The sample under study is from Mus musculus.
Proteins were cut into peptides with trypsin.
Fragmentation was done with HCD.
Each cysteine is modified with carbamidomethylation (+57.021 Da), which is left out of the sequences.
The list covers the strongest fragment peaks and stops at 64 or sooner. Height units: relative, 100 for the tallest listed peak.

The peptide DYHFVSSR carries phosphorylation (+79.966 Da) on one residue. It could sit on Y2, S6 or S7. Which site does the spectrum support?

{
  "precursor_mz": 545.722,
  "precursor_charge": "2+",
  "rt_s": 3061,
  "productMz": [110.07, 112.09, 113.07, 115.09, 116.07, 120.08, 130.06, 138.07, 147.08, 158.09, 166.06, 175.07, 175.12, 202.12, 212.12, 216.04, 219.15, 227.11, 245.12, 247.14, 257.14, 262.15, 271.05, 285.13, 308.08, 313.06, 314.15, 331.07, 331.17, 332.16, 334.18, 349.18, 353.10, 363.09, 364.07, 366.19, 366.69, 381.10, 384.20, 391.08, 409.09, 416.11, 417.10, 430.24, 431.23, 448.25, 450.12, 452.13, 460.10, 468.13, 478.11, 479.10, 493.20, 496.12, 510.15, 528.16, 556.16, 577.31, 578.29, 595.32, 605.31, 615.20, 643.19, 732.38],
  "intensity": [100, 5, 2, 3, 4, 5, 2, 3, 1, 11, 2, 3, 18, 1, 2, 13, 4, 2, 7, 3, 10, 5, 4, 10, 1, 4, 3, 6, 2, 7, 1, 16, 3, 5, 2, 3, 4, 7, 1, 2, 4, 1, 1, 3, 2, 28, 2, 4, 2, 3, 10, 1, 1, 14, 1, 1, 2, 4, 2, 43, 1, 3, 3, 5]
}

Compatible with y3 at 349.18, y4 at 448.25 and y5 at 595.32: Y2. Not compatible: S6. The ions y3 at 349.18, y4 at 448.25 and y5 at 595.32 fit Y2 and not S7. DY(ph)HFVSSR, modified at Y2.

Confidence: confident, 99%
Matched peaks: 175.12 (y1); 262.15 (y2); 349.18 (y3); 448.25 (y4); 595.32 (y5); 732.38 (y6); 366.69 (y6 2+); 496.12 (b3); 643.19 (b4); 158.09 (y1-NH3); 245.12 (y2-NH3); 331.17 (y3-H2O); 332.16 (y3-NH3); 430.24 (y4-H2O); 431.23 (y4-NH3); 577.31 (y5-H2O); 578.29 (y5-NH3); 478.11 (b3-H2O); 331.07 (a2); 468.13 (a3); 615.20 (a4); 147.08 (internal-SS-CO); 175.07 (internal-SS); 219.15 (internal-FV-CO); 247.14 (internal-FV); 257.14 (internal-HF-CO); 285.13 (internal-HF); 334.18 (internal-FVS); 353.10 (internal-Y(ph)H-CO); 381.10 (internal-Y(ph)H); 384.20 (internal-HFV); 528.16 (internal-Y(ph)HF); 110.07 (imm H); 112.09 (imm R-NH3); 120.08 (imm F); 216.04 (imm Y(ph))